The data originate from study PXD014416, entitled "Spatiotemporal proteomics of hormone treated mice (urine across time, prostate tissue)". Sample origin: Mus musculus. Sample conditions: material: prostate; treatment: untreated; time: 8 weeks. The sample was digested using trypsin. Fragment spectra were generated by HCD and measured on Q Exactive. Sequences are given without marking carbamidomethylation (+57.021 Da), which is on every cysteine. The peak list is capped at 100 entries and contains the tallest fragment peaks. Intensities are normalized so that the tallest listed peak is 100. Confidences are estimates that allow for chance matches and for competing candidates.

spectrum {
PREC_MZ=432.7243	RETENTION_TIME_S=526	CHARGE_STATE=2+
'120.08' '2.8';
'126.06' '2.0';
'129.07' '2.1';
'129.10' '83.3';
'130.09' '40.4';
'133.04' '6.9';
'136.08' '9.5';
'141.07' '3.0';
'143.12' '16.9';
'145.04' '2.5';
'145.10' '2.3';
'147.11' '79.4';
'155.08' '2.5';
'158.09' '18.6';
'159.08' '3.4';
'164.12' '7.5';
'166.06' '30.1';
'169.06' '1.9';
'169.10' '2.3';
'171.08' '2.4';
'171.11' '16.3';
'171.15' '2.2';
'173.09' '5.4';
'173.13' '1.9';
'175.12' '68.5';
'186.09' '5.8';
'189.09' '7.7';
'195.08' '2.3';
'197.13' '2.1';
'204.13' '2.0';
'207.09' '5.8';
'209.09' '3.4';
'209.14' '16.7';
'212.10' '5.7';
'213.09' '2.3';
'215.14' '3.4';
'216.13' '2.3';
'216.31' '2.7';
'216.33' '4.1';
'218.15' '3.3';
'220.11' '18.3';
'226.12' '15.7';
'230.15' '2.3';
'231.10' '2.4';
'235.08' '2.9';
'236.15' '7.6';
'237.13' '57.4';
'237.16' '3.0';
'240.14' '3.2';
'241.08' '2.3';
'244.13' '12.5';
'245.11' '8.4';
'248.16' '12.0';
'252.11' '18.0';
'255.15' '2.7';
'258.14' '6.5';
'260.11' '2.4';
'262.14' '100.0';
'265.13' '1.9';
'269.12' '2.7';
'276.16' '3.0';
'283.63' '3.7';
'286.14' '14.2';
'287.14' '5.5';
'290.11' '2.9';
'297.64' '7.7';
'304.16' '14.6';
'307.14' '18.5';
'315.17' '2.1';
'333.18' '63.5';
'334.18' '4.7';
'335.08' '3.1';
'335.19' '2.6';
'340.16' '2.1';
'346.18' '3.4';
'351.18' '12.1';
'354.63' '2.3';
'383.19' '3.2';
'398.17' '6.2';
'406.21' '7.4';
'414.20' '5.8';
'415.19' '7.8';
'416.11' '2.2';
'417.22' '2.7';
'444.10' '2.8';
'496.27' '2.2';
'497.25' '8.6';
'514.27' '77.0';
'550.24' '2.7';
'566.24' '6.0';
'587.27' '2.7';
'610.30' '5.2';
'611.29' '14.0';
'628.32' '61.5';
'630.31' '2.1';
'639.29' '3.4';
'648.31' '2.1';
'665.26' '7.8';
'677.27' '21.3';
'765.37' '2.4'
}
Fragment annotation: 175.12 y1 +R; 346.18 y3 +GN; 417.22 y4 +A; 514.27 y5 +P; 628.32 y6 +N; 765.37 y7 +H; 383.19 y7^2+; 237.13 b2 +VH; 351.18 b3 +N; 158.09 y1-17; 497.25 y5-17; 611.29 y6-17; 209.14 a2; 226.12 internal PAG; 340.16 internal NPAG
Leading candidate: VHNPAGNR
Certainty: 99%
Other possibilities: none
PTMs: none | Formula: C35H57N15O11 | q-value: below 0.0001 | Species: Mus musculus